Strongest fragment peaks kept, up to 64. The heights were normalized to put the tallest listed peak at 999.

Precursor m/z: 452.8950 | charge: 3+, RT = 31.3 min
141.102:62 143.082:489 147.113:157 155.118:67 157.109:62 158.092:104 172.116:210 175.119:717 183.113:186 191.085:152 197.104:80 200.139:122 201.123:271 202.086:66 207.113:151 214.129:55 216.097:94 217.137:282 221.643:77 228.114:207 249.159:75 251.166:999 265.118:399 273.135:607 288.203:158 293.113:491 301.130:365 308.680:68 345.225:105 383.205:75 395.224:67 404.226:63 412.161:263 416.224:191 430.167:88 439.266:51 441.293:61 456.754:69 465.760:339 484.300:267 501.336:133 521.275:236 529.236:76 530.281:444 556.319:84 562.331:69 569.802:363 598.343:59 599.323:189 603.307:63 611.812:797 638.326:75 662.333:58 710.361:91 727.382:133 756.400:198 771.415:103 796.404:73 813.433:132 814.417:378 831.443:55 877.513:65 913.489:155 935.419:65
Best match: SMPERPASPASAR (confidence 99%)
Molecular formula: C55H93N19O19S
Bond coverage: 6 of 12
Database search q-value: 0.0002
From protein: PDZ and LIM domain 5 (PDLIM5, A0A5F5PHG7)
Residues: 354-366
Protein's organism: Equus caballus
Measured neutral mass: 1355.663 Da
Order not fixed by the main ion series: S1-M2, P6-P9, A10-A12
Peak annotations: 157.109: y(1)-H2O, 158.092: y(1)-NH3, 175.119: y(1), 191.085: a(2), 404.226: y(4), 456.754: y(9)++, 521.275: y(10)++, 569.802: y(11)++, 756.400: y(8)

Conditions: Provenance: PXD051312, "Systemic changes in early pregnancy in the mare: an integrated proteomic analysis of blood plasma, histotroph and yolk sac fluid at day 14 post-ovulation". The biological source of the sample is Equus caballus. The peptides result from digestion with trypsin. The peptide ions were fragmented by HCD.